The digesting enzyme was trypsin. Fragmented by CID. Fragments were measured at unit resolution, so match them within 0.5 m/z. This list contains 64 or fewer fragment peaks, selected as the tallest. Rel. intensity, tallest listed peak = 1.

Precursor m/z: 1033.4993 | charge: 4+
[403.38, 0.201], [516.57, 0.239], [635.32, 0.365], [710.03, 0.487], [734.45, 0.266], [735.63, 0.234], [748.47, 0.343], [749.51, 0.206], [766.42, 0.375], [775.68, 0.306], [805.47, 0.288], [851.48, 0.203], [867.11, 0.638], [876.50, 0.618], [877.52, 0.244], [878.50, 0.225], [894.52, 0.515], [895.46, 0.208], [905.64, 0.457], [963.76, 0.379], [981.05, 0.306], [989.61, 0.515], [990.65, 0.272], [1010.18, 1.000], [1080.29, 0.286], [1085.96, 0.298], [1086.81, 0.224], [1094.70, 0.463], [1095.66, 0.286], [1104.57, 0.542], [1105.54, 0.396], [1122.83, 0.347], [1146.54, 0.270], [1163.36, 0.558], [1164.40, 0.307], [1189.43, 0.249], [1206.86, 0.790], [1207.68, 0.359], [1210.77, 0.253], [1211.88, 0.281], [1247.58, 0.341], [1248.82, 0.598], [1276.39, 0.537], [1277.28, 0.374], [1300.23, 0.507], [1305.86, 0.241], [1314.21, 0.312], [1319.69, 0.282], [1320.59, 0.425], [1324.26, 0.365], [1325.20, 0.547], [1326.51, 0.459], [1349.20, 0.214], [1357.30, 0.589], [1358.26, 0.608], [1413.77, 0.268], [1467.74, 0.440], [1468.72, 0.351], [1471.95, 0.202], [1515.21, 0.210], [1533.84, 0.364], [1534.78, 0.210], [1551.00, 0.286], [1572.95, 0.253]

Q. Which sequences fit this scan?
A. (+304.21)-EGSGIGAIDSNLDWSHNFTNMLGYTDHQFTELTR
Confidence: 0.99
Lower-ranked matches: none found

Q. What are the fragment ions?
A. 403.38: b6^2+, 516.57: y8^2+, 635.32: b4, 734.45: y12^2+, 748.47: b5, 749.51: b5 M+1, 766.42: y6, 775.68: y19^3+, 805.47: b6, 867.11: y21^3+, 876.50: b7, 877.52: b7 M+1, 894.52: y7, 895.46: y7 M+1, 981.05: y24^3+, 989.61: b8, 990.65: b8 M+1, 1010.18: y25^3+, 1094.70: y18^2+, 1104.57: b9, 1105.54: b9 M+1, 1146.54: y9, 1163.36: y19^2+, 1206.86: y20^2+, 1210.77: b20^2+, 1247.58: y10, 1276.39: b21^2+, 1319.69: b33^3+, 1357.30: y22^2+, 1413.77: y23^2+, 1467.74: y12, 1468.72: y12 M+1, 1533.84: b13, 1534.78: b13 M+1, 1551.00: b26^2+

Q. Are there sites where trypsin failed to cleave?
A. Count: 0.